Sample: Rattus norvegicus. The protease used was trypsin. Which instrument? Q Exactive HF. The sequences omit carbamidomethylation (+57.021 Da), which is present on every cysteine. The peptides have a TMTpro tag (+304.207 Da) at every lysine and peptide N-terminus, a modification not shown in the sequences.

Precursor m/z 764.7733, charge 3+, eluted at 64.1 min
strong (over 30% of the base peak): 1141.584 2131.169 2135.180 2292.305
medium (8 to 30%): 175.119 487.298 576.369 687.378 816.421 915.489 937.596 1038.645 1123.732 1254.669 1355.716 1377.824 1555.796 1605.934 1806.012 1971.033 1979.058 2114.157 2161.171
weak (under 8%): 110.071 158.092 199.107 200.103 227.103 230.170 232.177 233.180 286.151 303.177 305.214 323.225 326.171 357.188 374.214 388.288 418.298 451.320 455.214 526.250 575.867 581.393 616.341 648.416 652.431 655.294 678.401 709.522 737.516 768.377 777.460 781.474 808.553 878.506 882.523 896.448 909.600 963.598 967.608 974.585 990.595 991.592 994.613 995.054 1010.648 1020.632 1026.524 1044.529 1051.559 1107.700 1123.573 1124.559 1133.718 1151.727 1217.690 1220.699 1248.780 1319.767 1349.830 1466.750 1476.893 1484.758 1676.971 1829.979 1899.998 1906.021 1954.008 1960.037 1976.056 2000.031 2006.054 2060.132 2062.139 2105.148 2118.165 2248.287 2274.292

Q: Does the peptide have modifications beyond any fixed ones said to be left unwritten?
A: No, none.

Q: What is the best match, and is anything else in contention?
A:
- KAETLPEVEAELAQR, very high

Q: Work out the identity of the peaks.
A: 2292.305 -> parent, 1141.584 -> y10, 1038.645 -> b4, 576.369 -> b5++, 1123.732 -> a5, 1555.796 -> y14, 915.489 -> y8, 687.378 -> y6, 937.596 -> b3, 1377.824 -> b7, 1355.716 -> y12, 816.421 -> y7, 1605.934 -> b9, 1254.669 -> y11, 487.298 -> y4, 175.119 -> y1, 1806.012 -> b11, 1476.893 -> b8, 1044.529 -> y9, 1484.758 -> y13, 1676.971 -> b10, 1010.648 -> a4, 737.516 -> b1, 1151.727 -> b5, 1133.718 -> b5-H2O, 227.103 -> int. PE, 305.214 -> intact tag, 1020.632 -> b4-H2O, 808.553 -> b2, 616.341 -> y5, 374.214 -> y3, 326.171 -> int. PEV, 655.294 -> int. PEVEAE, 286.151 -> y2-NH3, 1349.830 -> a7, 199.107 -> int. PE-CO, 455.214 -> int. PEVE, 1124.559 -> y10-NH3, 909.600 -> a3, 709.522 -> a1, 1026.524 -> y9-H2O, 1248.780 -> b6, 1123.573 -> y10-H2O, 357.188 -> y3-NH3, 158.092 -> y1-NH3, 526.250 -> int. PEVEA, 303.177 -> y2, 200.103 -> int. AQ, 1466.750 -> y13-H2O

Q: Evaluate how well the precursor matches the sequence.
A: Theoretical m/z 764.7733; mass error -0.1 ppm.

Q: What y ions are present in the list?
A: y1, y2, y3, y4, y5, y6, y7, y8, y9, y10, y11, y12, y13 and y14.

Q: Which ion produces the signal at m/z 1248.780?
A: Ion: b6. m/z: 1248.780. Corresponds to the first 6 residues (KAETLP), charge 1+.

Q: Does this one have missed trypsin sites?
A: The number of missed sites is 1: after K1.